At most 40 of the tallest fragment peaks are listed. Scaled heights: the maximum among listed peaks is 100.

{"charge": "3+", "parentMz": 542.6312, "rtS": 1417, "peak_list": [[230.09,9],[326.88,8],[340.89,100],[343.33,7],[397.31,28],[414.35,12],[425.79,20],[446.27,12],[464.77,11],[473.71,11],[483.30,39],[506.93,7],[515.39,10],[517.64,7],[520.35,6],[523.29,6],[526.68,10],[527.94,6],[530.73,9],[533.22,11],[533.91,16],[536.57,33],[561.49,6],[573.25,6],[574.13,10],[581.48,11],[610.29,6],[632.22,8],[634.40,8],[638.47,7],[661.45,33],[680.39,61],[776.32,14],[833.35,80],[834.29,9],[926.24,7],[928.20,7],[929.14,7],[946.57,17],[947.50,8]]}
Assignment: [+229.1629]-IAEHLGDSQTLGR (prob. 0.99)
Modified residues: a TMT 6/10/11-plex tag on the N-terminus
Chemical formula: C66[13C]4H117N20[15N]O23
Precursor mass error: -1.1 ppm
Share of listed intensity explained: 71%
Protein match: 1-phosphatidylinositol 3-phosphate 5-kinase (Pikfyve, Q9Z1T6)
Position in protein: 1137-1149
Precursor neutral mass: 1624.872 Da
Residues the ladder does not order: E3-H4, T10-R13
Marked peaks: 340.89 -> b4++, 343.33 -> b1+, 414.35 -> b2+, 425.79 -> b6++, 446.27 -> y4+, 464.77 -> y9-H2O++, 473.71 -> y9++, 483.30 -> b7++, 515.39 -> a3+, 526.68 -> b8++, 536.57 -> p-H2O+++, 574.13 -> y5+, 661.45 -> y6+, 680.39 -> b4+, 776.32 -> y7+, 833.35 -> y8+, 834.29 -> y8+ 13C, 946.57 -> y9+

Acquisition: Species in the dataset: Homo sapiens and Mus musculus. Sample details: material: sorted blood reticulocytes; method: TMT multiplexed, SPS-MS3 with FAIMS; fraction: BPRP fraction 01. Proteins were proteolysed with trypsin. Acquired with CID fragmentation. Fragments were measured at unit resolution, so match them within 0.5 m/z.